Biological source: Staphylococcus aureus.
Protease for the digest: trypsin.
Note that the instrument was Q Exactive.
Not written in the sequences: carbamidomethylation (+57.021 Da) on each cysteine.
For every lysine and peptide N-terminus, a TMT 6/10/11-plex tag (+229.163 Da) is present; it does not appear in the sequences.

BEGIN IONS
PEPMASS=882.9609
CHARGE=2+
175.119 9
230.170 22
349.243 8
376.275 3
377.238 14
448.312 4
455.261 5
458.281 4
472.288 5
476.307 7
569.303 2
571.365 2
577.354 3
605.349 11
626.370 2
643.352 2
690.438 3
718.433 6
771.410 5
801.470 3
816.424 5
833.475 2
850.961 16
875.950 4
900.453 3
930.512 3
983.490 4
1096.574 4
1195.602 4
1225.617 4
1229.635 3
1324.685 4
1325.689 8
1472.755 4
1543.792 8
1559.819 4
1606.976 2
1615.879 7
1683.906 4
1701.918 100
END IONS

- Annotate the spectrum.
  175.12 y1; 472.29 y4; 643.35 y6; 771.41 y7; 900.45 y8; 377.24 b1; 476.31 b2; 605.35 b3; 718.43 b4; 455.26 y4-NH3; 569.30 y5-NH3; 983.49 y9-CH4SO; 1096.57 y10-CH4SO; 1225.62 y11-CH4SO; 1324.69 y12-CH4SO; 801.47 b5-CH4SO; 930.51 b6-CH4SO; 1229.64 b9-CH4SO; 349.24 a1; 448.31 a2; 577.35 a3; 690.44 a4; 850.96 precursor-CH4SO++; 230.17 whole tag

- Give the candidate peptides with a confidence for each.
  {"FVELM[Oxidation]EQGNPSLR": 0.99}

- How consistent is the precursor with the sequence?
  By calculation the m/z is 882.9612, which means an error of -0.4 ppm.